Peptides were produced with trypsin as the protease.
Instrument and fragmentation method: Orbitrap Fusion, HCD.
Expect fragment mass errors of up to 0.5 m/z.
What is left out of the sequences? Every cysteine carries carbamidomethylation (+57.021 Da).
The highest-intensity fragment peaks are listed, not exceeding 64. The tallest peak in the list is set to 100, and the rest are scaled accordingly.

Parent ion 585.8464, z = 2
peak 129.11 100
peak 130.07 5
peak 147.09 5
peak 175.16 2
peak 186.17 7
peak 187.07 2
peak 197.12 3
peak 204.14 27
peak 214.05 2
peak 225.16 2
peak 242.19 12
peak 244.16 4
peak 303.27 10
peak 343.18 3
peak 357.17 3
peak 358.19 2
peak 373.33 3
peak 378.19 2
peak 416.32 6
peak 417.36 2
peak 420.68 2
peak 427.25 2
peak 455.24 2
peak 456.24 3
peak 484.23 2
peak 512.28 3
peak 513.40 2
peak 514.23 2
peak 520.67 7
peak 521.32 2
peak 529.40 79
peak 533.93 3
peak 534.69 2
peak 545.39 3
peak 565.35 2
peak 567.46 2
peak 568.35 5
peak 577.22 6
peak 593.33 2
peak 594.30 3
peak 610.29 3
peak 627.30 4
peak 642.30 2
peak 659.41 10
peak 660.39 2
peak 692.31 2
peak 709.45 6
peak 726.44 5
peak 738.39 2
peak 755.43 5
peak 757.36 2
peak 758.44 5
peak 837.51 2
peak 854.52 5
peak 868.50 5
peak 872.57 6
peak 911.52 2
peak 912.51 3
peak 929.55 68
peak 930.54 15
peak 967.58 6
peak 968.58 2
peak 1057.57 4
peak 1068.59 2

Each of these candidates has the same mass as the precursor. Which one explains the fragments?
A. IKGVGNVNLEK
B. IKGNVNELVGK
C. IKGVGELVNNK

Final answer: B, IKGNVNELVGK.

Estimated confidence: 99%
What each peak is: 147.09 -> y1, 204.14 -> y2, 303.27 -> y3, 416.32 -> y4, 545.39 -> y5, 659.41 -> y6, 758.44 -> y7, 872.57 -> y8, 929.55 -> y9, 1057.57 -> y10, 529.40 -> y10²⁺, 242.19 -> b2, 512.28 -> b5, 755.43 -> b7, 868.50 -> b8, 967.58 -> b9, 129.11 -> y1-H2O, 186.17 -> y2-H2O, 854.52 -> y8-H2O, 911.52 -> y9-H2O, 912.51 -> y9-NH3, 225.16 -> b2-NH3, 738.39 -> b7-NH3, 417.36 -> y4 M+1, 660.39 -> y6 M+1, 930.54 -> y9 M+1, 968.58 -> b9 M+1